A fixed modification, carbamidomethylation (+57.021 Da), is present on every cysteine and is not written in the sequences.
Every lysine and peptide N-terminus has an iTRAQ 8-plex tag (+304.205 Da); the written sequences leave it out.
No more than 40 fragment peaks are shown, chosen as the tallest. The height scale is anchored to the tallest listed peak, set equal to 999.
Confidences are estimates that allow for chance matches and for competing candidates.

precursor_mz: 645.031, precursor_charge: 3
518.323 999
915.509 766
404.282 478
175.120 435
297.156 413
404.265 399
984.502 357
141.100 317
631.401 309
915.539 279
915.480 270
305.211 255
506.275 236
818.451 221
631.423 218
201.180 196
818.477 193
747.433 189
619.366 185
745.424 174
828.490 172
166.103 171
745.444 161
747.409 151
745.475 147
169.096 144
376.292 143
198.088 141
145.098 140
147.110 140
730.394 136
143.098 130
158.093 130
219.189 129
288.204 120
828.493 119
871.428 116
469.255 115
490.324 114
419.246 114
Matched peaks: 175.120 y1 | 288.204 y2 | 506.275 y4 | 619.366 y5 | 747.409 y6 | 818.451 y7 | 915.509 y8 | 404.282 b1 | 518.323 b2 | 631.401 b3 | 745.444 b4 | 158.093 y1-NH3 | 730.394 y6-NH3 | 828.490 b5-H2O | 376.292 a1 | 490.324 a2 | 141.100 internal PA-CO | 169.096 internal PA | 297.156 internal PAQ | 305.211 tag ion
Top hit: VNINTATPAQLMSIR
P(correct): 0.99
Modifications: only the fixed ones; Theoretical neutral mass: 1932.0769 Da; Source protein: Endonuclease/exonuclease/phosphatase family domain-containing protein 1 (EEPD1, A0ABI7WKY4); Residues: 137-151; Observed mass: 1932.071 Da; Order not shown by the fragments: T5-T7, M12-S13

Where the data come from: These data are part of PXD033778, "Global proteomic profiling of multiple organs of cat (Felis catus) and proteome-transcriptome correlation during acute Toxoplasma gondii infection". The sample comes from Felis catus. Experimental condition: time: 7 days post-infection. Protease used: trypsin. Instrument: TripleTOF 5600.